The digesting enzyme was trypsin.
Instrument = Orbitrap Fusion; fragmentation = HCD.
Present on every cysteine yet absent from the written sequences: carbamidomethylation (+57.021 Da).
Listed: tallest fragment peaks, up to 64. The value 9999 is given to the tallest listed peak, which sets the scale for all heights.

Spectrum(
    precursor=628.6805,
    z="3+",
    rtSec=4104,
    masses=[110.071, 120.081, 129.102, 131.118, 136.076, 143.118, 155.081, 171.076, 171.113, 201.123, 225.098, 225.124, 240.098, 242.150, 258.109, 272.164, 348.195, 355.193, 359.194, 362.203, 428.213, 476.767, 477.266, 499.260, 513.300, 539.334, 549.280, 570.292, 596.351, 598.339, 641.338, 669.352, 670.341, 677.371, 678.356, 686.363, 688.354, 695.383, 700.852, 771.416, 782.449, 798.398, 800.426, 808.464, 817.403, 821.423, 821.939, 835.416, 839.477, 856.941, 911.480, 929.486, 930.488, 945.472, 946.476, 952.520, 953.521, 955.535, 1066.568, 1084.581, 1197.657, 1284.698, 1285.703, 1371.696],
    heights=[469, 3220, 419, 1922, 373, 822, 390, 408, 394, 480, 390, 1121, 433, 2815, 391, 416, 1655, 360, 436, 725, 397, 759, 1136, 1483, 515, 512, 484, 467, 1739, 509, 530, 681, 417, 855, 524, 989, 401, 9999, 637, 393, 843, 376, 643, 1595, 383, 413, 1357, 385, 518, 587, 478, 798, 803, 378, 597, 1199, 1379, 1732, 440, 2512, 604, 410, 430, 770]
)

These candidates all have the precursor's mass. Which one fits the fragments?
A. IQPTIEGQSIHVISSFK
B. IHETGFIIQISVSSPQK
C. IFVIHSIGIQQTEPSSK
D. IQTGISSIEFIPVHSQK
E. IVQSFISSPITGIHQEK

Select D (IQTGISSIEFIPVHSQK).

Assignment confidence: 0.99
Fragment ions:
y_3	362.203
y_4	499.260
y_6	695.383
y_6^2+	348.195
y_7	808.464
y_8	955.535
y_9	1084.581
y_10	1197.657
y_11	1284.698
y_12^2+	686.363
y_14^2+	771.416
y_15^2+	821.939
b_2	242.150
b_5	513.300
b_9	929.486
y_1-H2O	129.102
y_6-H2O	677.371
y_6-NH3	678.356
y_9-H2O	1066.568
b_2-NH3	225.124
b_7-H2O	669.352
b_7-NH3	670.341
b_8-H2O	782.449
b_9-H2O	911.480
internal-GI-CO	143.118
internal-GI	171.113
internal-IS	201.123
internal-HS	225.098
internal-TGIS	359.194
internal-PVHSQ	549.280
immonium H	110.071
immonium F	120.081
b_9 13C	930.488
y_11 13C	1285.703